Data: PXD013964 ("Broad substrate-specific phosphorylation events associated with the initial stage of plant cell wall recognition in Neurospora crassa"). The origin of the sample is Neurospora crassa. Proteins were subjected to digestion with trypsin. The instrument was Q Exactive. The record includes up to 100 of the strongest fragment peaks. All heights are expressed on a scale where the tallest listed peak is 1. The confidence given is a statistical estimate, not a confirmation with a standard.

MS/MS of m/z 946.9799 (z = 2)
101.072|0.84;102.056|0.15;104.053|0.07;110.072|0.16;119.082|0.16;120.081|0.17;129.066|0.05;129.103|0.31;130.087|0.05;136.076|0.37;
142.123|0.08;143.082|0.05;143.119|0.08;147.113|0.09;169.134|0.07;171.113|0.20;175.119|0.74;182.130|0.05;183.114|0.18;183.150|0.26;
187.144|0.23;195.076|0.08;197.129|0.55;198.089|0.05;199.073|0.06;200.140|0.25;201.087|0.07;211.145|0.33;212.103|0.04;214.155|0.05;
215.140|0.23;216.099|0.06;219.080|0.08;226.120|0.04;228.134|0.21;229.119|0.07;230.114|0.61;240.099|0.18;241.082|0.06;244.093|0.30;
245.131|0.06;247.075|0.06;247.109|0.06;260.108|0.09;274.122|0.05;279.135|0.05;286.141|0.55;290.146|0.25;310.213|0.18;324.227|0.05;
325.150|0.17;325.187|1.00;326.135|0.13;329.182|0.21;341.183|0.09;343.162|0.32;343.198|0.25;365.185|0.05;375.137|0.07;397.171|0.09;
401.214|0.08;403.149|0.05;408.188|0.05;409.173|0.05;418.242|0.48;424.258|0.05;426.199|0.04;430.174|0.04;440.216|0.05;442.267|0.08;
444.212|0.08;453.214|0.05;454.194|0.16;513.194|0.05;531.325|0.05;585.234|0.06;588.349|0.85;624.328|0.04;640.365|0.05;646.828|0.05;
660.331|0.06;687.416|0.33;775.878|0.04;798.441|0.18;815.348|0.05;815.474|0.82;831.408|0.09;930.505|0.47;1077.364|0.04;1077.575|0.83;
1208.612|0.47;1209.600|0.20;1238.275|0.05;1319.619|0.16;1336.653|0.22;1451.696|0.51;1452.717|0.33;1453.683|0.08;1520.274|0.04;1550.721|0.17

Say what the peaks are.
325.19 b3-H2O
588.35 y5
101.07 Imm-Q
1077.58 y9
815.47 y7
175.12 y1
230.11 int(TQ)
197.13 b2-H2O
1451.70 y12
418.24 y3
930.51 y8
1208.61 y10
687.42 y6
343.16 int(QVD)
244.09 int(DQ)
200.14 int(QV-CO)
290.15 y2
343.20 b3
187.14 a2
215.14 b2
228.13 int(QV)
329.18 int(TQV)
171.11 int(GI)
798.44 y7-NH3
120.08 Imm-F
260.11 int(QM)
831.41 y14-NH3++
442.27 b4
444.21 int(TQVD)
143.12 int(GI-CO)
401.21 y3-NH3
104.05 Imm-M
375.14 int(DQM)
216.10 int(DQ-CO)
660.33 y11-NH3++
531.33 y4
424.26 b4-H2O
212.10 int(TQ-H2O)

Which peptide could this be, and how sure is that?
ITQVDQMFDQVGIKDR - 99%

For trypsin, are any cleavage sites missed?
Cleavage was missed after K14, for a total of 1.